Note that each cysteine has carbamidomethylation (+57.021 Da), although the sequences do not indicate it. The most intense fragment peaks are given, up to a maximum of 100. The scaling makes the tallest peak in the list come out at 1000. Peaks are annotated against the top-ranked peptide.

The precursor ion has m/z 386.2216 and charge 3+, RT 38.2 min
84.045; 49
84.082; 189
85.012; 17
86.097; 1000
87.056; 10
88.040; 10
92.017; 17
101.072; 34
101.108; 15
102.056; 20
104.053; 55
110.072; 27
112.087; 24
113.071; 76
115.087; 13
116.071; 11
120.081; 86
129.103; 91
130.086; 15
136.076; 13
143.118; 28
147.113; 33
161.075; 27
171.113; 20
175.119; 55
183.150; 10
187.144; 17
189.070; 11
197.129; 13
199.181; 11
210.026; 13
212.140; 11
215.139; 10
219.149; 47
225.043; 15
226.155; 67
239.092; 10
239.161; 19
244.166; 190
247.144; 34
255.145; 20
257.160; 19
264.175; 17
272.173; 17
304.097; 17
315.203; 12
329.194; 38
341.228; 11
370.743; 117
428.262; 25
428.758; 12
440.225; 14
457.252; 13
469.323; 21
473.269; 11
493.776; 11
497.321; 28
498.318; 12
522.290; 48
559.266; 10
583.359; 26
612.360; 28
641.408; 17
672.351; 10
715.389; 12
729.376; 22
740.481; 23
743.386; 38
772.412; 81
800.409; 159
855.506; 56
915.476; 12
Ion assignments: {"147.11": "y1 +K", "244.17": "y2 +P", "315.20": "y3 +A", "641.41": "y6 +RIG", "740.48": "y7 +V", "370.74": "y7++", "855.51": "y8 +D", "428.26": "y8++", "493.78": "y9++ +M", "522.29": "y10++ +G", "171.11": "b2 +LG", "672.35": "b6", "457.25": "b9++ +IGA", "129.10": "y1-H2O", "130.09": "y1-NH3", "226.16": "y2-H2O", "143.12": "a2", "161.08": "internal GM-CO", "189.07": "internal GM", "304.10": "internal GMD", "84.08": "imm(K-NH3)", "86.10": "imm(L/I)", "88.04": "imm(D)", "101.11": "imm(K)", "104.05": "imm(M)", "112.09": "imm(R-NH3)"}
Putative IDs:
- LGMDVRIGAPK (prob. 0.99)
Backbone bonds with an ion: 9 of 10
Residues the ladder does not order: I7-G8

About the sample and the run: The proteins had been digested by trypsin. Which instrument and fragmentation? Q Exactive HF and HCD.